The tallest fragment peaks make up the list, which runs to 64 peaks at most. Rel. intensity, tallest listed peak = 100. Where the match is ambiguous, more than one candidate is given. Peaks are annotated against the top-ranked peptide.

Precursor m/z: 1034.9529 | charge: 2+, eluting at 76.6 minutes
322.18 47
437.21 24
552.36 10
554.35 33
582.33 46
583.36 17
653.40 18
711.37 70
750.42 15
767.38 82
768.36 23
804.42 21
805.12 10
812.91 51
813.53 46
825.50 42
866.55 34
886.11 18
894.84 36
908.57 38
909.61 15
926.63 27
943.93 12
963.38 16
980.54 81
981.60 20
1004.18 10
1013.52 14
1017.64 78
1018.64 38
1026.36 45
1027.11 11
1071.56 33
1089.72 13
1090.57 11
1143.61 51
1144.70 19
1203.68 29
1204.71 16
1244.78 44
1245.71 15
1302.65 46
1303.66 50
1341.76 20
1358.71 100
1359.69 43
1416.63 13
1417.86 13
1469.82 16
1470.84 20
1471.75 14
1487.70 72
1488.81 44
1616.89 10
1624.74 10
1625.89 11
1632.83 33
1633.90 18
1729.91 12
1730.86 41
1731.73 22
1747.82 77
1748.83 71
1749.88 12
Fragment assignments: y2 322.18 | y3 437.21 | y4 552.36 | y5 653.40 | y6 767.38 | y7 866.55 | y8 980.54 | y9 1143.61 | y10 1244.78 | y11 1358.71 | y12 1487.70 | y13 1624.74 | y13²⁺ 812.91 | y14²⁺ 894.84 | y15²⁺ 943.93 | b5 582.33 | b6 711.37 | b7 825.50 | b8 926.63 | b10 1203.68 | b11 1302.65 | b12 1416.63 | b14 1632.83 | b15 1747.82 | y6-NH3 750.42 | y11-NH3 1341.76 | y12-H2O 1469.82 | b9-H2O 1071.56 | a5 554.35 | precursor-H2O²⁺ 1026.36 | b5 M+1 583.36 | y6 M+1 768.36 | y8 M+1 981.60 | y9 M+1 1144.70 | b10 M+1 1204.71 | y10 M+1 1245.71 | y11 M+1 1359.69 | y12 M+1 1488.81 | y13 M+1 1625.89 | b14 M+1 1633.90 | b15 M+1 1748.83
Candidates, best first:
- (pyro)-QAVYHENTYNVNTDDFR (prob. 99%)
Formula: C90H125N25O32 | Mass error: -0.5 ppm | Intensity explained: 74% | From protein: FMN reductase (NADPH) (nfrA1, P39605) | Position in protein: 179-195 | Protein's organism: Bacillus subtilis

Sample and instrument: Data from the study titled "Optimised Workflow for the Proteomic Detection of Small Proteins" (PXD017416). Material from Bacillus subtilis subsp. subtilis str. 168 was analysed. The sample: strain: 168 trp+; material: cells; extract: trypsin digest; method: LTQ Orbitrap Elite, CID. For digestion, trypsin was used. Method used for fragmentation: CID. Fragments were measured at unit resolution, so match them within 0.5 m/z.